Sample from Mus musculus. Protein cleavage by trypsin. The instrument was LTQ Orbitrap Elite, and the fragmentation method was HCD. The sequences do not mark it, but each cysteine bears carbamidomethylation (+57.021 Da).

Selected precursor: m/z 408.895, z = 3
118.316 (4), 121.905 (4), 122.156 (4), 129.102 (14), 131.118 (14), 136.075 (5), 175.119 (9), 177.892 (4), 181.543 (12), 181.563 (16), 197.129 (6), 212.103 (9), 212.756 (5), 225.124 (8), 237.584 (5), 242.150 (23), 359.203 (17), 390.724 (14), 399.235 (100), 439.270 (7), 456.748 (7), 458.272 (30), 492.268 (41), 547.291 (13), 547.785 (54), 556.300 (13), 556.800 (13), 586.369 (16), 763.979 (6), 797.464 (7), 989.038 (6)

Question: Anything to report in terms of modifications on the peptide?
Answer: No, none.

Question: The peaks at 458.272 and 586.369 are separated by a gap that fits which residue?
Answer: Here the gap is 128.097, a match for lysine (K) with its residue mass of 128.095.

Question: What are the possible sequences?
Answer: LQADPNKVSPR - 0.99

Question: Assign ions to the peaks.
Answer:
| m/z | ion |
|---|---|
| 175.119 | y1 |
| 359.203 | y3 |
| 458.272 | y4 |
| 586.369 | y5 |
| 797.464 | y7 |
| 399.235 | y7²⁺ |
| 456.748 | y8²⁺ |
| 492.268 | y9²⁺ |
| 556.300 | y10²⁺ |
| 242.150 | b2 |
| 390.724 | y7-NH3²⁺ |
| 547.291 | y10-H2O²⁺ |
| 547.785 | y10-NH3²⁺ |
| 225.124 | b2-NH3 |
| 212.103 | int. PN |
| 439.270 | int. PNKV |
| 556.800 | y10²⁺ iso1 |

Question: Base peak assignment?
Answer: Peak at m/z 399.235, assigned y7²⁺: the last 7 residues (PNKVSPR), charge 2+.

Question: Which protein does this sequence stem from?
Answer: RNA-splicing ligase RtcB homolog (Rtcb, Q99LF4), residues 200 to 210.

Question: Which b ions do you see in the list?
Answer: b2.